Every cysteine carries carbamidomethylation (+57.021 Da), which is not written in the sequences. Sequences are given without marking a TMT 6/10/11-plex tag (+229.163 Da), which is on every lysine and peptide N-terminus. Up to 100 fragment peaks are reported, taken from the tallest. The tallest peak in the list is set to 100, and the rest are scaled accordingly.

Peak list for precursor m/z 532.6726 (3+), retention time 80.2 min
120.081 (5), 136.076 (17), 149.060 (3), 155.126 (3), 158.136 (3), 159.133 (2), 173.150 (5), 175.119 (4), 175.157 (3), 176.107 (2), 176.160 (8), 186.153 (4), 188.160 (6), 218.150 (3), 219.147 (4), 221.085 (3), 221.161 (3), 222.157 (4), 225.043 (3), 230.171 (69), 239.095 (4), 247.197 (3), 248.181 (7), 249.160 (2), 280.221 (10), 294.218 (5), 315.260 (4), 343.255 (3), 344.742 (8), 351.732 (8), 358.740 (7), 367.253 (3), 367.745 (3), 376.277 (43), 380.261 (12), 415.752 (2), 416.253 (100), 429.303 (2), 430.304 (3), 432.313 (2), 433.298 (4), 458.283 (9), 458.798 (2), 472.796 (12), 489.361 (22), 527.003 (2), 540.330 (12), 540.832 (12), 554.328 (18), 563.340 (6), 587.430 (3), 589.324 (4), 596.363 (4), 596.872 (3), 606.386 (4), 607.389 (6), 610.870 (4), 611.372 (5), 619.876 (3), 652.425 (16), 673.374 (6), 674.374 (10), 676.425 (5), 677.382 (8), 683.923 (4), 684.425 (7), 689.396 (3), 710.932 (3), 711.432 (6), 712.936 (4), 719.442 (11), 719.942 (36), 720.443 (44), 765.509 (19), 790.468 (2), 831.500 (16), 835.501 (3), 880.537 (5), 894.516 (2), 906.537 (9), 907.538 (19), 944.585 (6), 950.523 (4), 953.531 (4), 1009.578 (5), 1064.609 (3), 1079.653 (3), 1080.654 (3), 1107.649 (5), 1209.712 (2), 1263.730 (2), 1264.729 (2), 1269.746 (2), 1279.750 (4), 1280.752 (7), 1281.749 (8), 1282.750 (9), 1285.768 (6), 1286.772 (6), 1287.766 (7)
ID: KEDLYLK
Reliability: 0.99
Modified residues: only the fixed ones; Molecular formula: C66[13C]12H129N12[15N]3O19; Calculated monoisotopic mass: 1594.9903 Da; Matched intensity: 45%; Bonds covered: 6 of 6; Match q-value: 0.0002; Residues whose order the peaks leave open: none
Fragment matches: y1 (376.277), y2 (489.361), y3 (652.425), y4 (765.509), y5 (880.537), y6 (1009.578), b1 (587.430), b1^2 (294.218), b2^2 (358.740), b3 (831.500), b3^2 (416.253), b4 (944.585), b4^2 (472.796), b5 (1107.649), b5^2 (554.328), b6^2 (610.870), a5 (1079.653), immonium Y (136.076), tag ion (230.171), b6^2 isotope (611.372), a5 isotope (1080.654)

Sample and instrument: Species: Mus musculus. Recorded for this sample: material: spinal cord, Triton X-100 insoluble fraction; extract: 0.5% Triton X-100 insoluble fraction. The proteins were cleaved with trypsin. The mass spectrometer used for acquisition was Orbitrap Fusion Lumos.